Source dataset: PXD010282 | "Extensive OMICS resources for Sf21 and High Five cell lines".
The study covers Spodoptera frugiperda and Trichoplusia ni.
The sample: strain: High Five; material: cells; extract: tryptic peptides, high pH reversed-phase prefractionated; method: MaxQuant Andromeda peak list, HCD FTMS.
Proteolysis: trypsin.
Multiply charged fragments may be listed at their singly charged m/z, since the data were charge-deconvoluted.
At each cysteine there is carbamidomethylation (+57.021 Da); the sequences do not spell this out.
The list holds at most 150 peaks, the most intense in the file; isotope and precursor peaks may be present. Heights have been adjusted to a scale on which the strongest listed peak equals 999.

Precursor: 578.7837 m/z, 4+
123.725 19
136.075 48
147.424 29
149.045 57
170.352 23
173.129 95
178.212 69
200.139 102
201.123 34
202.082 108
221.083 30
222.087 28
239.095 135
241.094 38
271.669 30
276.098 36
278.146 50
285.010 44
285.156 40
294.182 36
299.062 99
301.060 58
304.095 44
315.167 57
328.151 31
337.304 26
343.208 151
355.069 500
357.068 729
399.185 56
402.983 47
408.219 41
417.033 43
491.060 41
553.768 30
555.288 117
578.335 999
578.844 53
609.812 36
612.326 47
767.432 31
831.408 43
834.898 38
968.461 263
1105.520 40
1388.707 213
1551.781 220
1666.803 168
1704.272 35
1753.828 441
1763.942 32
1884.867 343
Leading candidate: LSNIMSN[Deamidated]YGLLHHFEPDAPR
Confidence: 0.90
Runners-up: LSN[Deamidated]IMSNYGLLHHFEPDAPR 0.05
These differ only in where the modification sits.
PTMs: deamidation on N7
Formula: C103H154N28O31S
Calculated mass: 2311.1056 Da
Mass error: +0.1 ppm
Explained intensity: 40%
From protein: Alpha-2-macroglobulin receptor-associated protein (LOC113496681, A0A7E5VTW7)
Residues: 105-124
Taxon: Trichoplusia ni
Fragment assignments for the leading candidate:
343.208  y3+
555.288  y5+
278.146  y5++
831.408  y7+
968.461  y8+
1105.520  y9+
609.812  y10++
1388.707  y12+
1551.781  y13+
1666.803  y14+
1753.828  y15+
1884.867  y16+
201.123  b2+
315.167  b3+
173.129  a2+
202.082  int. SN
136.075  immonium Y